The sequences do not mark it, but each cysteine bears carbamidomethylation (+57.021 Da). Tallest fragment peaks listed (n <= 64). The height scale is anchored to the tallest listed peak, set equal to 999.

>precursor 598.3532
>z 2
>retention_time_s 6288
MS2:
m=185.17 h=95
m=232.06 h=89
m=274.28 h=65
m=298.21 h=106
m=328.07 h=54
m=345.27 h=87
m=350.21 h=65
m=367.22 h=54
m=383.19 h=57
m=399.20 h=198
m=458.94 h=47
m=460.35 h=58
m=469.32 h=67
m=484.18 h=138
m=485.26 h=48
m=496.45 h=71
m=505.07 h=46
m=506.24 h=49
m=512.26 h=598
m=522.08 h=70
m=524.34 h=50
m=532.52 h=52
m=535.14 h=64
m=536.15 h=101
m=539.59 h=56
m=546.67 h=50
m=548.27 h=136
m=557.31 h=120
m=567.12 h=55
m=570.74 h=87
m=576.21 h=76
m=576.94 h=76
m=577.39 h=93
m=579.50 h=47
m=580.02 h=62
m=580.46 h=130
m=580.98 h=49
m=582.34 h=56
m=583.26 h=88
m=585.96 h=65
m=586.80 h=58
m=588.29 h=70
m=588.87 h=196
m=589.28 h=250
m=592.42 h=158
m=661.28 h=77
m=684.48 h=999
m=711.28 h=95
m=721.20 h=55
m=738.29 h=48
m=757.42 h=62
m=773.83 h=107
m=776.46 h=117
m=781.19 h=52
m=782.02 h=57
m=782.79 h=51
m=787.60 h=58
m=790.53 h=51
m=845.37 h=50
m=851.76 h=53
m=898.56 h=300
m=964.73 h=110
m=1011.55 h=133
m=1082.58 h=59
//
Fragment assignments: 232.06 -> y2 | 345.27 -> y3 | 684.48 -> y6 | 898.56 -> y8 | 1011.55 -> y9 | 1082.58 -> y10 | 185.17 -> b2 | 298.21 -> b3 | 512.26 -> b5 | 738.29 -> b7 | 964.73 -> b9 | 589.28 -> parent-H2O++
Likeliest peptide: IALDVPELLGR [99%]
Elemental formula: C54H94N14O16
Calculated mass: 1194.6972 Da
Mass error: -4.5 ppm
Bond coverage: 7 of 10
Protein: Uncharacterized protein (AB1Y20_014933, A0AB34JYM8)
Organism: Prymnesium parvum
Measured neutral mass: 1194.692 Da
Stretches of unproven order: D4-V5, P6-E7, G10-R11

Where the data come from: The biological source of the sample is Prymnesium parvum. Conditions of this sample: strain: 12B1; material: lyophilized cell pellet; extract: tryptic peptides (urea/SDS lysate). Peptides were produced with trypsin as the protease. Spectra were recorded on Orbitrap Fusion using CID fragmentation. Expect fragment mass errors of up to 0.5 m/z.